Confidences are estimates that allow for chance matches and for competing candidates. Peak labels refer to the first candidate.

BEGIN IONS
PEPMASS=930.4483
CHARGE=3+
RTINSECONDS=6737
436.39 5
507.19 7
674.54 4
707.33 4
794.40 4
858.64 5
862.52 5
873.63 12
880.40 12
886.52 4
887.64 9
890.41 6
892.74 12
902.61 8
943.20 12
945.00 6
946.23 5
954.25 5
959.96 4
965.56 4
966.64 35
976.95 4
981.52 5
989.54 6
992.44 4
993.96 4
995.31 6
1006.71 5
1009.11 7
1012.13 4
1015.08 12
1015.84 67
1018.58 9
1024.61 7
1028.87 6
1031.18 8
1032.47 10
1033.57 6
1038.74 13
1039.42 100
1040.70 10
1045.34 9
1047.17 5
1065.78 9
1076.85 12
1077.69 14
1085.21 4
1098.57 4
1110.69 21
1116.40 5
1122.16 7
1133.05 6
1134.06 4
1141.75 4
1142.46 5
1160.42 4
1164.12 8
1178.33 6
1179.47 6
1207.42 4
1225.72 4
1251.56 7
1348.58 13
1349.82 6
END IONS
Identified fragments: [(436.39, "y3"), (507.19, "y4"), (707.33, "y6"), (794.40, "y7"), (890.41, "y8-H2O"), (966.64, "b8"), (1065.78, "b9"), (1076.85, "b20-H2O 2+"), (1164.12, "y21-H2O 2+"), (1348.58, "b12")]
First choice: (+42.01)-ADSEEYKTVIGISFGNQNSSIAFNR
Probability: 90%
Chemical formula: C121H185N33O43
Precursor mass error: -2.6 ppm
Share of listed intensity explained: 16%
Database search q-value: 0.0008
Precursor neutral mass: 2788.323 Da
Residues the ladder does not order: A1-T8, I10-I12, S13-N18, S20-I21, F23-R25

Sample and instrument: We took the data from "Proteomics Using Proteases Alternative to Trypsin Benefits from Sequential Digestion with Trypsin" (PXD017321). The biological source of the sample is Schizosaccharomyces pombe OY26. The fragmentation method was CID, and the measurements were made on LTQ Orbitrap Elite. Fragments were measured at unit resolution, so match them within 0.5 m/z.